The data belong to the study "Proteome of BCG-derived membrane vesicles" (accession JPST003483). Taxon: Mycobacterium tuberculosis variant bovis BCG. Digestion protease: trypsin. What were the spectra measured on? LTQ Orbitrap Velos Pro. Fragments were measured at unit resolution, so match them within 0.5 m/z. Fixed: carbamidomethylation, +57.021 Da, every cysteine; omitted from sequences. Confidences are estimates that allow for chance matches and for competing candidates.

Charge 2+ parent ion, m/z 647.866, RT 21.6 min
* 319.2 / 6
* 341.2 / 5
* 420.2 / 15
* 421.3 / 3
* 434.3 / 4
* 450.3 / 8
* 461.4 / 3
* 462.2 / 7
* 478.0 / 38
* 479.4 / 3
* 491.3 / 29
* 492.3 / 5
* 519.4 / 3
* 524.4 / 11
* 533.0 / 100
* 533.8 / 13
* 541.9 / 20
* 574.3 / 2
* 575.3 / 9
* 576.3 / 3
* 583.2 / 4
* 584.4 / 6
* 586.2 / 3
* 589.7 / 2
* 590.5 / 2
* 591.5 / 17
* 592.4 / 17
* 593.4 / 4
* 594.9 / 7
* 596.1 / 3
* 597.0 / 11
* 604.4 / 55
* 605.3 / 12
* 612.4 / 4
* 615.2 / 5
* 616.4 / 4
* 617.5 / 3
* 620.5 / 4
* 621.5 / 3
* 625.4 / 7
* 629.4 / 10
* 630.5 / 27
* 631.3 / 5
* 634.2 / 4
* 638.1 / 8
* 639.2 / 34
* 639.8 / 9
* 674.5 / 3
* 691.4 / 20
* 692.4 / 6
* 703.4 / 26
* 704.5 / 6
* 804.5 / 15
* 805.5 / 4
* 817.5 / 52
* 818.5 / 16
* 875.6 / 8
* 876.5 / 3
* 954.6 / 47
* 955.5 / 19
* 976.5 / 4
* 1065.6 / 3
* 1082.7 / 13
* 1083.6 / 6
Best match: LVQHNVLATSGR
Confidence: 99%
Formula: C55H95N19O17 | Monoisotopic mass: 1293.7153 Da | From protein: Potassium-transporting ATPase ATP-binding subunit (kdpB, P9WPU3) | Location: 299-310 | Organism: Mycobacterium tuberculosis | Measured neutral mass: 1293.717 Da | Order not fixed by the main ion series: S10-R12
Annotated peaks: 604.4 (y6), 817.5 (y8), 954.6 (y9), 478.0 (y9 2+), 639.2 (precursor-H2O 2+), 491.3 (y5), 703.4 (y7), 541.9 (y10 2+), 691.4 (b6), 955.5 (y9 iso1), 592.4 (b5), 591.5 (y11 2+), 818.5 (y8 iso1), 804.5 (b7), 420.2 (y4), 1082.7 (y10), 605.3 (y6 iso1), 575.3 (b5-NH3), 639.8 (precursor-NH3 2+), 875.6 (b8), 450.3 (a4), 692.4 (b6 iso1), 704.5 (y7 iso1), 1083.6 (y10 iso1), 319.2 (y3), 492.3 (y5 iso1), 341.2 (b3), 805.5 (b7 iso1), 593.4 (b5 iso1), 976.5 (b9), 674.5 (b6-NH3), 421.3 (y4 iso1), 1065.6 (y10-NH3), 876.5 (b8 iso1), 461.4 (b4-NH3), 576.3 (b5-NH3 iso1), 574.3 (b5-H2O)